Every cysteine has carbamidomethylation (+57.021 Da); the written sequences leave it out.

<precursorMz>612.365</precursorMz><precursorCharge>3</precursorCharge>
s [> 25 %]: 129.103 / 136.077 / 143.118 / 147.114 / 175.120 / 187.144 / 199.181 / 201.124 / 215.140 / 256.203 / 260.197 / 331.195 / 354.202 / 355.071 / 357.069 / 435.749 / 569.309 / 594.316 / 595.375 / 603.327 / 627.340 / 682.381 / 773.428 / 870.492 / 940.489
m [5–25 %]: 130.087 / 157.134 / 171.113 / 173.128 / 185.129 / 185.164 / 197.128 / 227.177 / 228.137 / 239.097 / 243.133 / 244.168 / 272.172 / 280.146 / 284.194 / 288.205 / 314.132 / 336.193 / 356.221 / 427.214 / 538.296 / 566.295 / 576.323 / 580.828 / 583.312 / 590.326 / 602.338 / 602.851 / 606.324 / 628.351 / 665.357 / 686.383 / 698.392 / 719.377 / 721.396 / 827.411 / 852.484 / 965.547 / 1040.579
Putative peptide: INAGLNVIGIPSEIISPK (0.99)
PTMs: none | Molecular formula: C83H143N21O25 | Calculated monoisotopic mass: 1834.0564 Da | Share of listed intensity explained: 31% | Bonds covered: 10 of 17 | Protein: Pyruvate dehydrogenase phosphatase regulatory subunit, mitochondrial (PDPR, Q8NCN5) | Location: 143-160 | Residues the ladder does not order: I1-N2, A3-N6, S12-I15
Peaks accounted for: y1-H2O (129.103); y1-NH3 (130.087); y1 (147.114); b2 (228.137); y2 (244.168); int. IGI (284.194); int. PSE (314.132); y3 (331.195); int. IPSE (427.214); y8^2 (435.749); b6-NH3 (566.295); b6 (583.312); b7-NH3 (665.357); b7 (682.381); y7 (773.428); b9 (852.484); y8 (870.492); y9-H2O (965.547); y10 (1040.579)

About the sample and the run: Material from Homo sapiens was analysed. Sample details: material: kidney biopsy, formalin-fixed paraffin-embedded; clinical group: focal segmental glomerulosclerosis (children). Peptides were generated by digestion with trypsin. MS instrument: Q Exactive HF | fragmentation: HCD.